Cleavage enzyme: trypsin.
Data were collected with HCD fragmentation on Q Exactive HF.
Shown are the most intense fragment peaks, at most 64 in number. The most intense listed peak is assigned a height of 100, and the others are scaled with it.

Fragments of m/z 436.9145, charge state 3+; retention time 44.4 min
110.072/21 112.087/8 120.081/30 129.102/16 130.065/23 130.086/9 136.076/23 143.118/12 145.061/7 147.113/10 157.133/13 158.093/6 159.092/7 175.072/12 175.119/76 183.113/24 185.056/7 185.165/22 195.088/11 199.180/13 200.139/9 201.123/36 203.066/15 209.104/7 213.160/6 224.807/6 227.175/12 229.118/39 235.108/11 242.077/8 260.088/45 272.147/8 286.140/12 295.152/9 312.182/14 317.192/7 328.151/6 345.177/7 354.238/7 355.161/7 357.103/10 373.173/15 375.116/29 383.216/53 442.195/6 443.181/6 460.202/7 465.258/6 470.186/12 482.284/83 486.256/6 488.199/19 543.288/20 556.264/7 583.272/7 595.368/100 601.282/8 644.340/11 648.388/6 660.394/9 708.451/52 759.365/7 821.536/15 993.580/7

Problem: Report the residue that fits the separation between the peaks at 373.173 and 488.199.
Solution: The peaks are 115.026 apart, matching aspartate (D) with residue mass 115.027.

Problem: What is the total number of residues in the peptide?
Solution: Residue count: 12.

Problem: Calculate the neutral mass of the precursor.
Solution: It comes to 1307.722 Da, via (m/z − 1.00728) × 3.

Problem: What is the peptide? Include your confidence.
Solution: IDSGDLLLVAHR [high, 99%]

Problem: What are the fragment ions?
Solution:
H immonium 110.072
R-NH3 immonium 112.087
int SG 145.061
y1-NH3 158.093
int DS-CO 175.072
y1 175.119
int DS-H2O 185.056
int LV-CO 185.165
int LL-CO 199.180
a2 201.123
int DS 203.066
int AH 209.104
int LV 213.160
int LL 227.175
b2 229.118
int DSG-H2O 242.077
int DSG 260.088
int GDL 286.140
y2-NH3 295.152
a4 345.177
b4-H2O 355.161
b4 373.173
int DSGD 375.116
y3 383.216
a5 460.202
y4-NH3 465.258
b5-H2O 470.186
y4 482.284
b5 488.199
b6-H2O 583.272
y5 595.368
b6 601.282
y6 708.451
y7 821.536
y9 993.580

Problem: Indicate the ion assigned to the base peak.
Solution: The ion y5 gives the peak at m/z 595.368; it corresponds to the last 5 residues (LVAHR), charge 1+.

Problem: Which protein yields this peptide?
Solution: Nicotinate phosphoribosyltransferase (OGH68_13230, A0ABY6I676), residues 262 to 273.

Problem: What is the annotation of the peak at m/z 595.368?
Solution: Ion y5 is the peak at m/z 595.368: the last 5 residues (LVAHR), charge 1+.

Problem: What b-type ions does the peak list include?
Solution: b2, b4, b5 and b6.